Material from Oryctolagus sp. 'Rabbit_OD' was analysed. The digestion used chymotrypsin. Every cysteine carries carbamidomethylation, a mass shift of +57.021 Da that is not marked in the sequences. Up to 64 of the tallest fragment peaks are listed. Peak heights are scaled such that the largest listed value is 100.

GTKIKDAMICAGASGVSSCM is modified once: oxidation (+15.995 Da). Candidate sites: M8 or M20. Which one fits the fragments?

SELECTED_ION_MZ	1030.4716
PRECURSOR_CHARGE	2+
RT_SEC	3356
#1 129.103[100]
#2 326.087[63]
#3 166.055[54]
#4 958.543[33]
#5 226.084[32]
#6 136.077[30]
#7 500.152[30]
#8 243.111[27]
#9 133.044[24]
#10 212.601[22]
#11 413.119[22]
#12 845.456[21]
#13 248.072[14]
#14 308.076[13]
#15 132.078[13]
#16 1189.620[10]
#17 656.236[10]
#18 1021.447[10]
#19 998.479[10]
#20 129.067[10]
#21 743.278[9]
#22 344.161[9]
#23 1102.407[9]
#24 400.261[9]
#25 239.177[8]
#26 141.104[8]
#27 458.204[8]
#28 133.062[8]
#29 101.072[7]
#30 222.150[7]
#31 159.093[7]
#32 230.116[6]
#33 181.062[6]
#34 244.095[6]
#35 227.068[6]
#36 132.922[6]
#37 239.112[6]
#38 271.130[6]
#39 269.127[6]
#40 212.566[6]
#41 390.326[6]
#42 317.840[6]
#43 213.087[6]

The modification must be on M20, not on M8, to fit y1+ at 166.055, y2+ at 326.087 and b9+ at 958.543. Site: M20. Peptide: GTKIKDAMICAGASGVSSCM[Oxidation].

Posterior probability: 99%
Peak annotations: 133.044 is immonium C(cam), 166.055 is y1+, 308.076 is y2-H2O+, 326.087 is y2+, 400.261 is b4+, 413.119 is y3+, 500.152 is y4+, 656.236 is y6+, 743.278 is y7+, 845.456 is b8+, 958.543 is b9+, 998.479 is precursor-CH4SO++, 1102.407 is y11+, 1189.620 is b11+